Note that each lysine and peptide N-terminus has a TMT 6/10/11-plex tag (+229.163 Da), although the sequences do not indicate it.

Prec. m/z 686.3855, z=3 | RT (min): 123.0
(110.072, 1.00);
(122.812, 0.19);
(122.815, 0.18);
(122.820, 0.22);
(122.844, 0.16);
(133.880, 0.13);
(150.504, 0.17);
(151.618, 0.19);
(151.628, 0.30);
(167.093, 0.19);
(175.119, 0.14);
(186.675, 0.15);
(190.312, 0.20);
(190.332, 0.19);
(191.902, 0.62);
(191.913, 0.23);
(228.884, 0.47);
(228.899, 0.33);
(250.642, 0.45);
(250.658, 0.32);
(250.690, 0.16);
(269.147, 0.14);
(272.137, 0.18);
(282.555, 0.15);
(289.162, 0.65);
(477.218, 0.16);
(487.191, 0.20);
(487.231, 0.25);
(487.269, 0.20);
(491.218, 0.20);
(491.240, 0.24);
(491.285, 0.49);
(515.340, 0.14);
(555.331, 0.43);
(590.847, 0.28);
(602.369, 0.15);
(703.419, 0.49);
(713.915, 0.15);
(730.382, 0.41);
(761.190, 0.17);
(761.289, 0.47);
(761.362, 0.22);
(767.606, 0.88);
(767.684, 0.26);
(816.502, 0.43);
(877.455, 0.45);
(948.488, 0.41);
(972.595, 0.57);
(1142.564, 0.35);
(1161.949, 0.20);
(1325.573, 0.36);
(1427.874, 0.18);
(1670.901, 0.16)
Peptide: ATLSTLVGHAFVQVDNR (99%)
Modified residues: only the fixed ones
Precursor error: +3.8 ppm
Share of listed intensity explained: 39%
Bonds covered: 12 of 16
Labelled peaks:
(110.072, 1.00) <imm H>;
(122.812, 0.19) <?>;
(122.815, 0.18) <?>;
(122.820, 0.22) <?>;
(122.844, 0.16) <?>;
(133.880, 0.13) <?>;
(150.504, 0.17) <?>;
(151.618, 0.19) <?>;
(151.628, 0.30) <?>;
(167.093, 0.19) <?>;
(175.119, 0.14) <y1>;
(186.675, 0.15) <?>;
(190.312, 0.20) <?>;
(190.332, 0.19) <?>;
(191.902, 0.62) <?>;
(191.913, 0.23) <?>;
(228.884, 0.47) <?>;
(228.899, 0.33) <?>;
(250.642, 0.45) <?>;
(250.658, 0.32) <?>;
(250.690, 0.16) <?>;
(269.147, 0.14) <?>;
(272.137, 0.18) <y2-NH3>;
(282.555, 0.15) <?>;
(289.162, 0.65) <y2>;
(477.218, 0.16) <?>;
(487.191, 0.20) <?>;
(487.231, 0.25) <?>;
(487.269, 0.20) <?>;
(491.218, 0.20) <?>;
(491.240, 0.24) <?>;
(491.285, 0.49) <?>;
(515.340, 0.14) <b3>;
(555.331, 0.43) <b9(2+)>;
(590.847, 0.28) <b10(2+)>;
(602.369, 0.15) <b4>;
(703.419, 0.49) <b5>;
(713.915, 0.15) <b12(2+)>;
(730.382, 0.41) <y6>;
(761.190, 0.17) <?>;
(761.289, 0.47) <?>;
(761.362, 0.22) <?>;
(767.606, 0.88) <?>;
(767.684, 0.26) <?>;
(816.502, 0.43) <b6>;
(877.455, 0.45) <y7>;
(948.488, 0.41) <y8>;
(972.595, 0.57) <b8>;
(1142.564, 0.35) <y10>;
(1161.949, 0.20) <?>;
(1325.573, 0.36) <?>;
(1427.874, 0.18) <?>;
(1670.901, 0.16) <?>

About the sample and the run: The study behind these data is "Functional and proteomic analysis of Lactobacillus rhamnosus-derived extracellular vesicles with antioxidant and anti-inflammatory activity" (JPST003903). Sample organism: Lacticaseibacillus rhamnosus. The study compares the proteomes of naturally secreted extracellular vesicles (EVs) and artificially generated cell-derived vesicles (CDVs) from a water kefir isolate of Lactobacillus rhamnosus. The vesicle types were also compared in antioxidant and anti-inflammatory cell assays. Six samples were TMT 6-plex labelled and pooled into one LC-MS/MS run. The sample: strain: BS-Pro-8 (KCTC 15876BP); material: bacterial vesicles (extracellular vesicles and cell-derived vesicles, pooled); method: TMT 6-plex, nano-LC C18, Orbitrap Exploris 480; tmt channels: extracellular vesicles and cell-derived vesicles. Digested with trypsin. Fragmented using HCD.